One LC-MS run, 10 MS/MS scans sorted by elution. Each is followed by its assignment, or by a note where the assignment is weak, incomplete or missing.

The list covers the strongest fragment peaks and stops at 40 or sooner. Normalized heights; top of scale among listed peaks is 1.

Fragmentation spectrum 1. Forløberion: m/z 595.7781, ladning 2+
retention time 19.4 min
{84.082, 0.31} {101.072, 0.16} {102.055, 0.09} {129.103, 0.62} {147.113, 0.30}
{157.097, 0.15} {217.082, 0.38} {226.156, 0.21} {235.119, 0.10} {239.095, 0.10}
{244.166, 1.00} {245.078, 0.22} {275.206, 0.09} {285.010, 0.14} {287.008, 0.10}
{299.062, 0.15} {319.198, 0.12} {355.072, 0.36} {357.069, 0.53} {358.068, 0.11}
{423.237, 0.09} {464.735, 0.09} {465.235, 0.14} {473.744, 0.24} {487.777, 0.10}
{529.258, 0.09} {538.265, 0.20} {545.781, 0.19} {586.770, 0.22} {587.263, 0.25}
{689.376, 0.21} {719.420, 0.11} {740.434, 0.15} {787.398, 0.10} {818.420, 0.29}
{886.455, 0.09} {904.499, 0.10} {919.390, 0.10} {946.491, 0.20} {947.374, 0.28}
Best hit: DEQEMRASPK 0.99
Elemental formula: C47H79N15O19S
Bonds covered: 6 of 9
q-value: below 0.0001
Interpreted peaks:
{84.082, 0.31}[immonium K-NH3] {101.072, 0.16}[immonium Q] {102.055, 0.09}[immonium E] {129.103, 0.62}[y1-H2O] {147.113, 0.30}[y1]
{157.097, 0.15}[unknown] {217.082, 0.38}[a2] {226.156, 0.21}[y2-H2O] {235.119, 0.10}[unknown] {239.095, 0.10}[unknown]
{244.166, 1.00}[y2] {245.078, 0.22}[b2] {275.206, 0.09}[unknown] {285.010, 0.14}[unknown] {287.008, 0.10}[unknown]
{299.062, 0.15}[unknown] {319.198, 0.12}[unknown] {355.072, 0.36}[unknown] {357.069, 0.53}[unknown] {358.068, 0.11}[unknown]
{423.237, 0.09}[unknown] {464.735, 0.09}[y8-H2O²⁺] {465.235, 0.14}[y8-NH3²⁺] {473.744, 0.24}[y8²⁺] {487.777, 0.10}[unknown]
{529.258, 0.09}[y9-H2O²⁺] {538.265, 0.20}[y9²⁺] {545.781, 0.19}[unknown] {586.770, 0.22}[p-H2O²⁺] {587.263, 0.25}[p-NH3²⁺]
{689.376, 0.21}[y6] {719.420, 0.11}[unknown] {740.434, 0.15}[unknown] {787.398, 0.10}[unknown] {818.420, 0.29}[y7]
{886.455, 0.09}[unknown] {904.499, 0.10}[unknown] {919.390, 0.10}[unknown] {946.491, 0.20}[unknown] {947.374, 0.28}[unknown]

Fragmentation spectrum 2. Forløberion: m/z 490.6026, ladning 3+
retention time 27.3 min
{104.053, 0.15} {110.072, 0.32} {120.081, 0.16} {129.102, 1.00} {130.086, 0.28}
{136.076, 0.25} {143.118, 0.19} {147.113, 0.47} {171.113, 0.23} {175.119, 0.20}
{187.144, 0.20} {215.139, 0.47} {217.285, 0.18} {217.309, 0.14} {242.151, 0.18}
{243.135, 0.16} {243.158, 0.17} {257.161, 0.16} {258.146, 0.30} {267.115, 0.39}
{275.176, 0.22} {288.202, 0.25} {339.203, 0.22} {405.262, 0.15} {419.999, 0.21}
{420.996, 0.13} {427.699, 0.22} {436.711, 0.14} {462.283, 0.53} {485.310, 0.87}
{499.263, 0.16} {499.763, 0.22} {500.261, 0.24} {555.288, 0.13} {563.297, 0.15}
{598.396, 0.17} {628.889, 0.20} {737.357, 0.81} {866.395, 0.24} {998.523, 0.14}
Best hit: MYHKNPTIPIQK 0.90
Elemental formula: C67H108N18O17S
Bonds covered: 4 of 11
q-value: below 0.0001
Interpreted peaks:
{104.053, 0.15}[immonium M] {110.072, 0.32}[immonium H] {120.081, 0.16}[unknown] {129.102, 1.00}[y1-H2O] {130.086, 0.28}[y1-NH3]
{136.076, 0.25}[immonium Y] {143.118, 0.19}[unknown] {147.113, 0.47}[y1] {171.113, 0.23}[unknown] {175.119, 0.20}[unknown]
{187.144, 0.20}[unknown] {215.139, 0.47}[unknown] {217.285, 0.18}[unknown] {217.309, 0.14}[unknown] {242.151, 0.18}[unknown]
{243.135, 0.16}[unknown] {243.158, 0.17}[y4²⁺] {257.161, 0.16}[y2-H2O] {258.146, 0.30}[y2-NH3] {267.115, 0.39}[a2]
{275.176, 0.22}[y2] {288.202, 0.25}[unknown] {339.203, 0.22}[internal-PIQ] {405.262, 0.15}[unknown] {419.999, 0.21}[unknown]
{420.996, 0.13}[unknown] {427.699, 0.22}[b7-H2O²⁺] {436.711, 0.14}[b7²⁺] {462.283, 0.53}[unknown] {485.310, 0.87}[y4]
{499.263, 0.16}[unknown] {499.763, 0.22}[unknown] {500.261, 0.24}[unknown] {555.288, 0.13}[unknown] {563.297, 0.15}[unknown]
{598.396, 0.17}[y5] {628.889, 0.20}[unknown] {737.357, 0.81}[unknown] {866.395, 0.24}[unknown] {998.523, 0.14}[unknown]

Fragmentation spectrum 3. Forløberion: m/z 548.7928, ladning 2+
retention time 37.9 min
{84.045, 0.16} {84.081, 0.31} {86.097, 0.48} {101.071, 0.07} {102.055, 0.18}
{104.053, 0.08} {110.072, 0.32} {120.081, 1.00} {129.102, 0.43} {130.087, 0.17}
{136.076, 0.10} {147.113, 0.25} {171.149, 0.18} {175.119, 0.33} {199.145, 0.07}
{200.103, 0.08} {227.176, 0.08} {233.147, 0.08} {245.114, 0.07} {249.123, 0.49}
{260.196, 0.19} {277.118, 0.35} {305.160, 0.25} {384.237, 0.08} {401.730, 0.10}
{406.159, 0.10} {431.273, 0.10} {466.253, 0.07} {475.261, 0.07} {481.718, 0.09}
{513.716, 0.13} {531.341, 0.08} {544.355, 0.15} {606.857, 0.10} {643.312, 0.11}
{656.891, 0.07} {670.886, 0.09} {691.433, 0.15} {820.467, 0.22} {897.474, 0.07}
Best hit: FEEFLQRK 0.99
Elemental formula: C51H77N13O14
Bonds covered: 6 of 7
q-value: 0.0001
Interpreted peaks:
{84.045, 0.16}[immonium E-H2O] {84.081, 0.31}[immonium K-NH3] {86.097, 0.48}[immonium L/I] {101.071, 0.07}[immonium Q] {102.055, 0.18}[immonium E]
{104.053, 0.08}[unknown] {110.072, 0.32}[unknown] {120.081, 1.00}[immonium F] {129.102, 0.43}[y1-H2O] {130.087, 0.17}[y1-NH3]
{136.076, 0.10}[unknown] {147.113, 0.25}[y1] {171.149, 0.18}[unknown] {175.119, 0.33}[unknown] {199.145, 0.07}[unknown]
{200.103, 0.08}[unknown] {227.176, 0.08}[unknown] {233.147, 0.08}[unknown] {245.114, 0.07}[unknown] {249.123, 0.49}[a2]
{260.196, 0.19}[unknown] {277.118, 0.35}[b2] {305.160, 0.25}[unknown] {384.237, 0.08}[unknown] {401.730, 0.10}[y6-H2O²⁺]
{406.159, 0.10}[b3] {431.273, 0.10}[y3] {466.253, 0.07}[y7-H2O²⁺] {475.261, 0.07}[y7²⁺] {481.718, 0.09}[unknown]
{513.716, 0.13}[unknown] {531.341, 0.08}[unknown] {544.355, 0.15}[y4] {606.857, 0.10}[unknown] {643.312, 0.11}[unknown]
{656.891, 0.07}[unknown] {670.886, 0.09}[unknown] {691.433, 0.15}[y5] {820.467, 0.22}[y6] {897.474, 0.07}[unknown]

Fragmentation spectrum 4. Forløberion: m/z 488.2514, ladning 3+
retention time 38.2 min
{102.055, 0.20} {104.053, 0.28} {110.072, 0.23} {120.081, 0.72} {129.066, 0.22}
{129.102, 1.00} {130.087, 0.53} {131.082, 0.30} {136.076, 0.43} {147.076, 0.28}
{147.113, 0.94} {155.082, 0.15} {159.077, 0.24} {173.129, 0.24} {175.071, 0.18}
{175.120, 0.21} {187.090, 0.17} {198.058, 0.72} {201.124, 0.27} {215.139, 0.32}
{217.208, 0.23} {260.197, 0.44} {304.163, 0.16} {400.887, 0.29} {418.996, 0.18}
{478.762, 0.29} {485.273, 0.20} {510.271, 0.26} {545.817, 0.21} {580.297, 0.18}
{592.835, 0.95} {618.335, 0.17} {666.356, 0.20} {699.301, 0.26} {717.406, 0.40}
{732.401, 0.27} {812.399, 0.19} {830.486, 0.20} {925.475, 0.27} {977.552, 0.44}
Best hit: MM[Oxidation]PRGEGSDILIK 0.80; alternatively M[Oxidation]MPRGEGSDILIK 0.10
Interpreted peaks (best match):
{102.055, 0.20}[immonium E] {104.053, 0.28}[immonium M] {110.072, 0.23}[unknown] {120.081, 0.72}[unknown] {129.066, 0.22}[unknown]
{129.102, 1.00}[y1-H2O] {130.087, 0.53}[y1-NH3] {131.082, 0.30}[unknown] {136.076, 0.43}[unknown] {147.076, 0.28}[unknown]
{147.113, 0.94}[y1] {155.082, 0.15}[unknown] {159.077, 0.24}[unknown] {173.129, 0.24}[unknown] {175.071, 0.18}[unknown]
{175.120, 0.21}[unknown] {187.090, 0.17}[unknown] {198.058, 0.72}[unknown] {201.124, 0.27}[unknown] {215.139, 0.32}[unknown]
{217.208, 0.23}[unknown] {260.197, 0.44}[y2] {304.163, 0.16}[unknown] {400.887, 0.29}[unknown] {418.996, 0.18}[unknown]
{478.762, 0.29}[unknown] {485.273, 0.20}[unknown] {510.271, 0.26}[unknown] {545.817, 0.21}[unknown] {580.297, 0.18}[unknown]
{592.835, 0.95}[y11²⁺] {618.335, 0.17}[unknown] {666.356, 0.20}[y12²⁺] {699.301, 0.26}[unknown] {717.406, 0.40}[unknown]
{732.401, 0.27}[unknown] {812.399, 0.19}[unknown] {830.486, 0.20}[unknown] {925.475, 0.27}[unknown] {977.552, 0.44}[unknown]

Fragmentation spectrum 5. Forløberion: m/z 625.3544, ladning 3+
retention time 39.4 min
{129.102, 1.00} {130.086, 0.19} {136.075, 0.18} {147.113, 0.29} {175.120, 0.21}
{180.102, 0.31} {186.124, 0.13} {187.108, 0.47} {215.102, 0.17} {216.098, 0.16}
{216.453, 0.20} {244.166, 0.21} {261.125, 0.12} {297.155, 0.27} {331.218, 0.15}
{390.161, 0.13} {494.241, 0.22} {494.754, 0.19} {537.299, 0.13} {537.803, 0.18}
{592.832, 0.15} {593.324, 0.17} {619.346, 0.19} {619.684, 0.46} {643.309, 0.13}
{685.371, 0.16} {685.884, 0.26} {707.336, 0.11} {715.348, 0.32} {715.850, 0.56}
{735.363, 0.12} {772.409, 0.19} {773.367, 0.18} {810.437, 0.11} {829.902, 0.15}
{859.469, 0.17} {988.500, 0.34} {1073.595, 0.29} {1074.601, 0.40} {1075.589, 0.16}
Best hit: RVPLTALLNQAHNDRR 0.60
Interpreted peaks:
{129.102, 1.00}[unknown] {130.086, 0.19}[unknown] {136.075, 0.18}[unknown] {147.113, 0.29}[unknown] {175.120, 0.21}[y1]
{180.102, 0.31}[unknown] {186.124, 0.13}[unknown] {187.108, 0.47}[unknown] {215.102, 0.17}[unknown] {216.098, 0.16}[unknown]
{216.453, 0.20}[unknown] {244.166, 0.21}[unknown] {261.125, 0.12}[unknown] {297.155, 0.27}[unknown] {331.218, 0.15}[y2]
{390.161, 0.13}[unknown] {494.241, 0.22}[unknown] {494.754, 0.19}[unknown] {537.299, 0.13}[unknown] {537.803, 0.18}[unknown]
{592.832, 0.15}[unknown] {593.324, 0.17}[unknown] {619.346, 0.19}[p-H2O³⁺] {619.684, 0.46}[p-NH3³⁺] {643.309, 0.13}[unknown]
{685.371, 0.16}[unknown] {685.884, 0.26}[unknown] {707.336, 0.11}[unknown] {715.348, 0.32}[unknown] {715.850, 0.56}[unknown]
{735.363, 0.12}[unknown] {772.409, 0.19}[b14²⁺] {773.367, 0.18}[unknown] {810.437, 0.11}[unknown] {829.902, 0.15}[unknown]
{859.469, 0.17}[y15²⁺] {988.500, 0.34}[unknown] {1073.595, 0.29}[unknown] {1074.601, 0.40}[unknown] {1075.589, 0.16}[unknown]

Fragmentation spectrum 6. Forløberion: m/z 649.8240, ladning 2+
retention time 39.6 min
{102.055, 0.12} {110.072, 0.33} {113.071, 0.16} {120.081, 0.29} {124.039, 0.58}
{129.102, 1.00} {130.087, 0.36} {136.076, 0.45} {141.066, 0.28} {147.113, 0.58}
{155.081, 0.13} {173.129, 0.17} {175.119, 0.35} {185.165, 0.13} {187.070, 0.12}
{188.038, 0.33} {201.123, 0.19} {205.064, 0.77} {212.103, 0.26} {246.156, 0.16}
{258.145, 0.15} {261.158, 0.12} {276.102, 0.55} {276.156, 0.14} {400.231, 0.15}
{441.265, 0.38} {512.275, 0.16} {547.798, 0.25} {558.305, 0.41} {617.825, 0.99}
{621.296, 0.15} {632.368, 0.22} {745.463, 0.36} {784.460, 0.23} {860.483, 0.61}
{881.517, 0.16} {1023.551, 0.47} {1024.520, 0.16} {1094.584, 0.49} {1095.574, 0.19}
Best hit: GM[Oxidation]AYDLSRIEK 0.99
Elemental formula: C55H91N15O19S
Bonds covered: 7 of 10
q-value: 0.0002
Interpreted peaks:
{102.055, 0.12}[immonium E] {110.072, 0.33}[unknown] {113.071, 0.16}[unknown] {120.081, 0.29}[unknown] {124.039, 0.58}[unknown]
{129.102, 1.00}[y1-H2O] {130.087, 0.36}[y1-NH3] {136.076, 0.45}[immonium Y] {141.066, 0.28}[b2-CH4SO] {147.113, 0.58}[y1]
{155.081, 0.13}[unknown] {173.129, 0.17}[internal-LS-CO] {175.119, 0.35}[unknown] {185.165, 0.13}[unknown] {187.070, 0.12}[unknown]
{188.038, 0.33}[unknown] {201.123, 0.19}[internal-LS] {205.064, 0.77}[b2] {212.103, 0.26}[b3-CH4SO] {246.156, 0.16}[unknown]
{258.145, 0.15}[y2-H2O] {261.158, 0.12}[unknown] {276.102, 0.55}[b3] {276.156, 0.14}[y2] {400.231, 0.15}[unknown]
{441.265, 0.38}[unknown] {512.275, 0.16}[y8²⁺] {547.798, 0.25}[y9²⁺] {558.305, 0.41}[unknown] {617.825, 0.99}[p-CH4SO²⁺]
{621.296, 0.15}[unknown] {632.368, 0.22}[y5] {745.463, 0.36}[y6] {784.460, 0.23}[unknown] {860.483, 0.61}[y7]
{881.517, 0.16}[unknown] {1023.551, 0.47}[y8] {1024.520, 0.16}[unknown] {1094.584, 0.49}[y9] {1095.574, 0.19}[unknown]

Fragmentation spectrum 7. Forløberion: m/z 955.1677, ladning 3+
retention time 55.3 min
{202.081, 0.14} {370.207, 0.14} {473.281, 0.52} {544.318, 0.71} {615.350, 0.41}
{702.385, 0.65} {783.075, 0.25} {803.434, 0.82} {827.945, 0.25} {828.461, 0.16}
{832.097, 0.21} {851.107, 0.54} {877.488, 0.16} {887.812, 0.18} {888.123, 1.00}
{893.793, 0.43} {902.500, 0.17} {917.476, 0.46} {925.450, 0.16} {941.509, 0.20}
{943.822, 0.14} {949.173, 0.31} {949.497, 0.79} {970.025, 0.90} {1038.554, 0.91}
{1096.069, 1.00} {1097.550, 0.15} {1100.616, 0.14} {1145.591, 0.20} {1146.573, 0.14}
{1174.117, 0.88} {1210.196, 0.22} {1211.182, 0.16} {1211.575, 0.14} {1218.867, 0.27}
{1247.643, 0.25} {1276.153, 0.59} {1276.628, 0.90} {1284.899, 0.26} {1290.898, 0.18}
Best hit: LAQGFGVDHGQVAEQSAGVLQLRQQAR 0.90
Elemental formula: C122H199N41O39
Bonds covered: 12 of 26
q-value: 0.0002
Interpreted peaks:
{202.081, 0.14}[unknown] {370.207, 0.14}[b4] {473.281, 0.52}[unknown] {544.318, 0.71}[unknown] {615.350, 0.41}[unknown]
{702.385, 0.65}[unknown] {783.075, 0.25}[unknown] {803.434, 0.82}[unknown] {827.945, 0.25}[y15²⁺] {828.461, 0.16}[unknown]
{832.097, 0.21}[unknown] {851.107, 0.54}[y24³⁺] {877.488, 0.16}[y16²⁺] {887.812, 0.18}[unknown] {888.123, 1.00}[unknown]
{893.793, 0.43}[y25³⁺] {902.500, 0.17}[unknown] {917.476, 0.46}[y26³⁺] {925.450, 0.16}[b9] {941.509, 0.20}[y17²⁺]
{943.822, 0.14}[unknown] {949.173, 0.31}[p-H2O³⁺] {949.497, 0.79}[p-NH3³⁺] {970.025, 0.90}[y18²⁺] {1038.554, 0.91}[y19²⁺]
{1096.069, 1.00}[y20²⁺] {1097.550, 0.15}[unknown] {1100.616, 0.14}[unknown] {1145.591, 0.20}[y21²⁺] {1146.573, 0.14}[unknown]
{1174.117, 0.88}[y22²⁺] {1210.196, 0.22}[unknown] {1211.182, 0.16}[unknown] {1211.575, 0.14}[unknown] {1218.867, 0.27}[unknown]
{1247.643, 0.25}[y23²⁺] {1276.153, 0.59}[y24²⁺] {1276.628, 0.90}[unknown] {1284.899, 0.26}[unknown] {1290.898, 0.18}[unknown]

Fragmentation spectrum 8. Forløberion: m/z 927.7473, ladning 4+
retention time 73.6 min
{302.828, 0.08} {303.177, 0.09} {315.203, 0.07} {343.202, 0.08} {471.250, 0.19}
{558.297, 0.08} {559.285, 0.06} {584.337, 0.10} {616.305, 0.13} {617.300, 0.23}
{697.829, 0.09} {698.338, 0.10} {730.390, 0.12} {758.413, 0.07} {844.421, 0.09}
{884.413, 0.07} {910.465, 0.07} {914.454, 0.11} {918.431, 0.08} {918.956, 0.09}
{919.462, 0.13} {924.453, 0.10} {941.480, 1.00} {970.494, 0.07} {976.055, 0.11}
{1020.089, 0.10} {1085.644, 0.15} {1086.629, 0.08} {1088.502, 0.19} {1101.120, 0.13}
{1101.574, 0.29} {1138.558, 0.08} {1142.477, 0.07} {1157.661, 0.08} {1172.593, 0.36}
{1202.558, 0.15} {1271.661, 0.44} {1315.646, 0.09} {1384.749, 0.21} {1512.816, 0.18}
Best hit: MHTRSPIFFNYLYSPVEVEALKPNVNVSSLKK 0.60
Interpreted peaks:
{302.828, 0.08}[unknown] {303.177, 0.09}[unknown] {315.203, 0.07}[unknown] {343.202, 0.08}[unknown] {471.250, 0.19}[unknown]
{558.297, 0.08}[unknown] {559.285, 0.06}[b9²⁺] {584.337, 0.10}[unknown] {616.305, 0.13}[b10²⁺] {617.300, 0.23}[unknown]
{697.829, 0.09}[b11²⁺] {698.338, 0.10}[unknown] {730.390, 0.12}[unknown] {758.413, 0.07}[unknown] {844.421, 0.09}[unknown]
{884.413, 0.07}[unknown] {910.465, 0.07}[unknown] {914.454, 0.11}[unknown] {918.431, 0.08}[unknown] {918.956, 0.09}[b15-H2O²⁺]
{919.462, 0.13}[b15-H2O²⁺ 13C] {924.453, 0.10}[unknown] {941.480, 1.00}[unknown] {970.494, 0.07}[b8] {976.055, 0.11}[y18²⁺]
{1020.089, 0.10}[unknown] {1085.644, 0.15}[y10] {1086.629, 0.08}[unknown] {1088.502, 0.19}[unknown] {1101.120, 0.13}[y20²⁺]
{1101.574, 0.29}[unknown] {1138.558, 0.08}[unknown] {1142.477, 0.07}[unknown] {1157.661, 0.08}[y21²⁺] {1172.593, 0.36}[unknown]
{1202.558, 0.15}[unknown] {1271.661, 0.44}[unknown] {1315.646, 0.09}[unknown] {1384.749, 0.21}[unknown] {1512.816, 0.18}[unknown]

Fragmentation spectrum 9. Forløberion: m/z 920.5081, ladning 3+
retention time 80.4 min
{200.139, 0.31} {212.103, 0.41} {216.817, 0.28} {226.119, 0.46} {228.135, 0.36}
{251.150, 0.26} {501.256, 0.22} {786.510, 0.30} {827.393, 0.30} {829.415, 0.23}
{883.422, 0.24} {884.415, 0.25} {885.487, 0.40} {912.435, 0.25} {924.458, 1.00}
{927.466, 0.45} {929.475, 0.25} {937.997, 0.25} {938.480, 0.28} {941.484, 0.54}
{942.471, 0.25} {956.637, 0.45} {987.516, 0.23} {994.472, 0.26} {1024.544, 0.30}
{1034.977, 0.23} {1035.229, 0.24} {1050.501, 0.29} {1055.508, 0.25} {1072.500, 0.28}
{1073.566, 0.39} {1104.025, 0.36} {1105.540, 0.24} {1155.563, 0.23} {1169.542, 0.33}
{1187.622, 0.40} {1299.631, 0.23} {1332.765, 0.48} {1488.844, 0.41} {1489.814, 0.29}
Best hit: TGVKDLTAVSNNAGVDNFGLGLLLRSK 0.90
Elemental formula: C120H203N35O39
Bonds covered: 8 of 26
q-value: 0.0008
Interpreted peaks:
{200.139, 0.31}[unknown] {212.103, 0.41}[unknown] {216.817, 0.28}[unknown] {226.119, 0.46}[unknown] {228.135, 0.36}[unknown]
{251.150, 0.26}[unknown] {501.256, 0.22}[b5] {786.510, 0.30}[y7] {827.393, 0.30}[unknown] {829.415, 0.23}[unknown]
{883.422, 0.24}[unknown] {884.415, 0.25}[unknown] {885.487, 0.40}[b9] {912.435, 0.25}[unknown] {924.458, 1.00}[unknown]
{927.466, 0.45}[unknown] {929.475, 0.25}[y18-NH3²⁺] {937.997, 0.25}[y18²⁺] {938.480, 0.28}[unknown] {941.484, 0.54}[unknown]
{942.471, 0.25}[unknown] {956.637, 0.45}[y9] {987.516, 0.23}[b20²⁺] {994.472, 0.26}[unknown] {1024.544, 0.30}[unknown]
{1034.977, 0.23}[unknown] {1035.229, 0.24}[unknown] {1050.501, 0.29}[unknown] {1055.508, 0.25}[unknown] {1072.500, 0.28}[unknown]
{1073.566, 0.39}[y21²⁺] {1104.025, 0.36}[unknown] {1105.540, 0.24}[unknown] {1155.563, 0.23}[unknown] {1169.542, 0.33}[unknown]
{1187.622, 0.40}[y23²⁺] {1299.631, 0.23}[unknown] {1332.765, 0.48}[y12] {1488.844, 0.41}[y14] {1489.814, 0.29}[unknown]

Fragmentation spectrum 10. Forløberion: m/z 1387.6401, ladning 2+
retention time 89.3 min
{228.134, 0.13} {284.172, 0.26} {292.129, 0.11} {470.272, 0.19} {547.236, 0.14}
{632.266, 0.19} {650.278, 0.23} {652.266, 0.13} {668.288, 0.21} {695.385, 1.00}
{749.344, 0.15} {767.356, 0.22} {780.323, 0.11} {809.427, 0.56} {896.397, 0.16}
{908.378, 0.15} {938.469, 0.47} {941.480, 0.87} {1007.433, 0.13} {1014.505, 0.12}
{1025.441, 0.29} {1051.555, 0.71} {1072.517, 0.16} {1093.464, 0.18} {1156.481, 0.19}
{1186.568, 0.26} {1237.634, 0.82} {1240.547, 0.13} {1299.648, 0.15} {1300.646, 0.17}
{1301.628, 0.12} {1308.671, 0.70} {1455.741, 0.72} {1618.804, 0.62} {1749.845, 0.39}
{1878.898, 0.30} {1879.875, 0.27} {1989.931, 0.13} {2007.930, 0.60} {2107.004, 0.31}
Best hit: SGVSSSYVEEMYFAWLENPQSVHK 0.99
Elemental formula: C125H180N30O40S
Bonds covered: 14 of 23
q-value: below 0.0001
Interpreted peaks:
{228.134, 0.13}[unknown] {284.172, 0.26}[y2] {292.129, 0.11}[unknown] {470.272, 0.19}[y4] {547.236, 0.14}[unknown]
{632.266, 0.19}[unknown] {650.278, 0.23}[b7-H2O] {652.266, 0.13}[unknown] {668.288, 0.21}[b7] {695.385, 1.00}[y6]
{749.344, 0.15}[b8-H2O] {767.356, 0.22}[b8] {780.323, 0.11}[unknown] {809.427, 0.56}[y7] {896.397, 0.16}[b9]
{908.378, 0.15}[unknown] {938.469, 0.47}[y8] {941.480, 0.87}[unknown] {1007.433, 0.13}[b10-H2O] {1014.505, 0.12}[unknown]
{1025.441, 0.29}[b10] {1051.555, 0.71}[y9] {1072.517, 0.16}[unknown] {1093.464, 0.18}[unknown] {1156.481, 0.19}[b11]
{1186.568, 0.26}[unknown] {1237.634, 0.82}[y10] {1240.547, 0.13}[unknown] {1299.648, 0.15}[unknown] {1300.646, 0.17}[unknown]
{1301.628, 0.12}[unknown] {1308.671, 0.70}[y11] {1455.741, 0.72}[y12] {1618.804, 0.62}[y13] {1749.845, 0.39}[y14]
{1878.898, 0.30}[y15] {1879.875, 0.27}[unknown] {1989.931, 0.13}[y16-H2O] {2007.930, 0.60}[y16] {2107.004, 0.31}[y17]

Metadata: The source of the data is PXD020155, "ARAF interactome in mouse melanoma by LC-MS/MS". Source species: Mus musculus. Protease for the digest: trypsin. Which instrument and fragmentation? Q Exactive HF-X and HCD.